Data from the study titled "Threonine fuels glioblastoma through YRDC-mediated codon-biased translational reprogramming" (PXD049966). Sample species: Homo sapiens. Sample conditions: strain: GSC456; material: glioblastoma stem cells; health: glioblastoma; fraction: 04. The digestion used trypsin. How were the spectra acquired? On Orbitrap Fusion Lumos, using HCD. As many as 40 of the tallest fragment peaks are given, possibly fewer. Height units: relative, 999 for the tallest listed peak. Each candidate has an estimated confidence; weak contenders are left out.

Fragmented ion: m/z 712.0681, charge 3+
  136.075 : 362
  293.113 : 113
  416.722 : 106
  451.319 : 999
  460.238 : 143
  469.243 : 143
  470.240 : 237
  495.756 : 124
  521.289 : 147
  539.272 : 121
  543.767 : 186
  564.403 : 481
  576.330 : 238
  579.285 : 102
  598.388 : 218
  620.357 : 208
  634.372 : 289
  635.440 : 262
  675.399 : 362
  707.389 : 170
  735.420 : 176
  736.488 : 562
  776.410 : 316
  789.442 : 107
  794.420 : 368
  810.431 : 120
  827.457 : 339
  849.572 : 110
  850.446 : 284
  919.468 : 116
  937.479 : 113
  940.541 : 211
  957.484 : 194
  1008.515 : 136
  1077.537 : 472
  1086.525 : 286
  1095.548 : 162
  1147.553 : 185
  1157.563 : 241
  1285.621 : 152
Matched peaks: y1 451.319, y2 564.403, y3 635.440, y4 736.488, y5 849.572, b3 620.357, b4 707.389, b5 794.420, b6 957.484, b7 1086.525, b8 1157.563, b9 1285.621, b5-H2O 776.410, int. YE 293.113, imm Y 136.075
Candidates: {"(+304.21)-DSISSYEAQITALK(+304.21)": 0.99}
Modifications: a TMTpro tag on the N-terminus and a TMTpro tag on K14 | Precursor error: +0.5 ppm | Taxon: Homo sapiens